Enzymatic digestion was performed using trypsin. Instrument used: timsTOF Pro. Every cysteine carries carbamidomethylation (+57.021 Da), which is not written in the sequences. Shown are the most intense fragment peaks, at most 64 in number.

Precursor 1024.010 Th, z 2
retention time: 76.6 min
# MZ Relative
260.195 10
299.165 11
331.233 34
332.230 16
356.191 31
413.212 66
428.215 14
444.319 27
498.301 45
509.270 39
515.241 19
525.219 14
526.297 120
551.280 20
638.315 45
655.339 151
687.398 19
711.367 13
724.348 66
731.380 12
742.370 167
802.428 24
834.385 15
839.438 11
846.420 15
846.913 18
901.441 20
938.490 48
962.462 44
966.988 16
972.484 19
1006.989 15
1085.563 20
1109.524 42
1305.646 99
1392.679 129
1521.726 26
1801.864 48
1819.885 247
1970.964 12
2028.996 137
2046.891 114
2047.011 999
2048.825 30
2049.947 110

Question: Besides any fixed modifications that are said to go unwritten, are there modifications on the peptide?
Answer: No, none.

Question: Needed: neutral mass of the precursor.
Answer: 2046.005 Da, obtained as 2 × (m/z − 1.00728).

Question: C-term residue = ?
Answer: K (lysine).

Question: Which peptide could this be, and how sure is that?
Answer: NIQGLESPVFCDNEIALK [99%]

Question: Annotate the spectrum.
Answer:
m/z 260.195: y2
m/z 331.233: y3
m/z 356.191: b3
m/z 413.212: b4
m/z 428.215: internal QGLE
m/z 444.319: y4
m/z 498.301: a5
m/z 509.270: b5-17
m/z 526.297: b5
m/z 638.315: b6-17
m/z 655.339: b6
m/z 687.398: y6
m/z 742.370: b7
m/z 802.428: y7
m/z 846.420: y15(2+)
m/z 901.441: y16-18(2+)
m/z 938.490: b9
m/z 962.462: y8
m/z 966.988: y17(2+)
m/z 1085.563: b10
m/z 1109.524: y9
m/z 1305.646: y11
m/z 1392.679: y12
m/z 1521.726: y13
m/z 1801.864: y16-18
m/z 1819.885: y16
m/z 2047.011: p